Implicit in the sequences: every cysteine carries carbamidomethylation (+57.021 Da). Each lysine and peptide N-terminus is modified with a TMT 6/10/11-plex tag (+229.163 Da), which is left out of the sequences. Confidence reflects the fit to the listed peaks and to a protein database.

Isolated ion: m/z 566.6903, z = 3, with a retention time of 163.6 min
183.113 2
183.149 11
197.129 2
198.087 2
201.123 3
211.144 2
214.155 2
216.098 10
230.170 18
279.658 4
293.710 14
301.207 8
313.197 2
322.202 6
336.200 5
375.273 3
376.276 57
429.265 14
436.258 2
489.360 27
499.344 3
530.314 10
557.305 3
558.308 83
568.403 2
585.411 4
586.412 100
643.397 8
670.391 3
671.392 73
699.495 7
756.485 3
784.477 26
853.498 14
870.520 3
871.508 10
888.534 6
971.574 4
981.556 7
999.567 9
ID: AQEILSQLPIK
Probability correct: 99%
Competing matches: none
Mods: only the fixed ones | Bonds covered: 10 of 10 | Species: Homo sapiens
Fragment annotation: 183.113 [internal LS-H2O], 183.149 [internal LP-CO], 198.087 [internal SQ-H2O], 201.123 [internal LS], 211.144 [internal LP], 216.098 [internal SQ], 230.170 [tag ion], 293.710 [y3 2+], 301.207 [b1], 376.276 [y1], 429.265 [b2], 489.360 [y2], 530.314 [a3], 558.308 [b3], 568.403 [y3-H2O], 586.412 [y3], 643.397 [a4], 671.392 [b4], 699.495 [y4], 756.485 [a5], 784.477 [b5], 853.498 [b6-H2O], 871.508 [b6], 971.574 [a7], 981.556 [b7-H2O], 999.567 [b7]

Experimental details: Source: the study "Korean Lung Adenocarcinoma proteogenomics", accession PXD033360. Taxon: Homo sapiens. Sample conditions: material: lung tissue; clinical group: never-smoker lung adenocarcinoma without EGFR or ALK alteration; extract: tryptic peptides, high-pH reversed-phase fraction, global proteome; fraction: 19. The protein sample was treated with trypsin for digestion. Mass spectrometer: Q Exactive. Fragmentation method: HCD.